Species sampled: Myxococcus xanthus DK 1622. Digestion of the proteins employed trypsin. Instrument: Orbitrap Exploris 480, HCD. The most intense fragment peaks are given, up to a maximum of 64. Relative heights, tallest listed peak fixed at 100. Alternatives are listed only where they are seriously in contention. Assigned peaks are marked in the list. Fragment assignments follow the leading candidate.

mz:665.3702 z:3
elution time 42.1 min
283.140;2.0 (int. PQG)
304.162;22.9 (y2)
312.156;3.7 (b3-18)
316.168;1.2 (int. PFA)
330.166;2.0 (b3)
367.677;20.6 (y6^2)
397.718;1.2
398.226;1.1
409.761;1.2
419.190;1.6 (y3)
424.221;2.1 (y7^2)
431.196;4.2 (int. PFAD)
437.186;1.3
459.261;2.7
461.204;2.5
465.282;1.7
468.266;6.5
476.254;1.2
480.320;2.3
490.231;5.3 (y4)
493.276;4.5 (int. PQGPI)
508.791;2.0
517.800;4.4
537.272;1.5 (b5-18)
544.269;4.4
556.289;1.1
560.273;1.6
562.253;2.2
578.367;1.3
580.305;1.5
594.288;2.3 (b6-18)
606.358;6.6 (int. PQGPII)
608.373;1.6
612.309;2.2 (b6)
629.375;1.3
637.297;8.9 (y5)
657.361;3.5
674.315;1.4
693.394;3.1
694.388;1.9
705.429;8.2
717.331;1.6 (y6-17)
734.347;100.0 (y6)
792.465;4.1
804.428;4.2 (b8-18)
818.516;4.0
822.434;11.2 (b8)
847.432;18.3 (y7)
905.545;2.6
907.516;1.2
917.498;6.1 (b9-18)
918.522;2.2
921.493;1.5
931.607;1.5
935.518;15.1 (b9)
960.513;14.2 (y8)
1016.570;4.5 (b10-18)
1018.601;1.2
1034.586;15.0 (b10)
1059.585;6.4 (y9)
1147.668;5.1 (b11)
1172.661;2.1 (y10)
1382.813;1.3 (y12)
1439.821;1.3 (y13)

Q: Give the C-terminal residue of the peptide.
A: R, arginine.

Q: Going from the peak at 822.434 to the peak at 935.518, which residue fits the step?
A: The gap comes to 113.084. The residue that fits is leucine or isoleucine (L/I), residue mass 113.084.

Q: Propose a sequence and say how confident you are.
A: ELSPQGPIIVLLPFADER
Conf.: confident

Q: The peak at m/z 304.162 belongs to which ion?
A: The identity of the m/z 304.162 peak is y2: the last 2 residues (ER), charge 1+.

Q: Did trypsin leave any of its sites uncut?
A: Zero.

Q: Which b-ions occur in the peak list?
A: b3, b6, b8, b9, b10 and b11.

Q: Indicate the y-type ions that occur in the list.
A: y2, y3, y4, y5, y6, y7, y8, y9, y10, y12 and y13.